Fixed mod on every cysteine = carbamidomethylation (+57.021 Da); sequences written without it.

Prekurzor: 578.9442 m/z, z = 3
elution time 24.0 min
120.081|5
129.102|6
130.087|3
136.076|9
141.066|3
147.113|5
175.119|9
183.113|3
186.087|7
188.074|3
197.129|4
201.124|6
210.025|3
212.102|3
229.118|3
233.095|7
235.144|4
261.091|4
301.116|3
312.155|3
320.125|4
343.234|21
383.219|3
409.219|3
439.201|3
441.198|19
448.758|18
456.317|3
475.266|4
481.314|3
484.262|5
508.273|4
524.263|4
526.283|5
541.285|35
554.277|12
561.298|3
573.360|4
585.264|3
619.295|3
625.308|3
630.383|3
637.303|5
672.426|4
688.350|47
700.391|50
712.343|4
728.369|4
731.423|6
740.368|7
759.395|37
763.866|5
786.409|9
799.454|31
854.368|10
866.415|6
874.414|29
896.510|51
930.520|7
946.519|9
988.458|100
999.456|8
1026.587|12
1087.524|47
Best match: ANADLYVNDAFGTAHR
Estimated probability: 99%
Mods: none | Error: -0.8 ppm | Share of listed intensity explained: 47% | Cleavages seen: 10 of 15 | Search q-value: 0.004 | From protein: Phosphoglycerate kinase (A6XGS2) | Position in protein: 176-191 | Precursor neutral mass: 1733.811 Da | Cleavage: one end was not made by the enzyme | Residues the ladder does not order: A1-N2, A3-Y6, A14-H15
Peak labels:
* 988.458 = y9
* 688.350 = y6
* 1087.524 = y10
* 759.395 = y7
* 541.285 = y5
* 874.414 = y8
* 136.076 = imm. Y
* 175.119 = y1
* 186.087 = b2
* 201.124 = int. DL-CO
* 120.081 = imm. F
* 484.262 = y4
* 524.263 = y5-NH3
* 229.118 = int. DL
* 301.116 = int. NAD
* 383.219 = y3

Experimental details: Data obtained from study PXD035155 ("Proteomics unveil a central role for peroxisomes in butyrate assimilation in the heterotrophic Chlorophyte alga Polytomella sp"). The sample originates from Polytomella sp. SAG 198.80. Conditions of this sample: strain: SAG 198.80; material: cells; medium: HBP medium with butyrate (1 gC/L); time: exponential growth phase. Digest: trypsin. The peptides were measured on Q Exactive HF.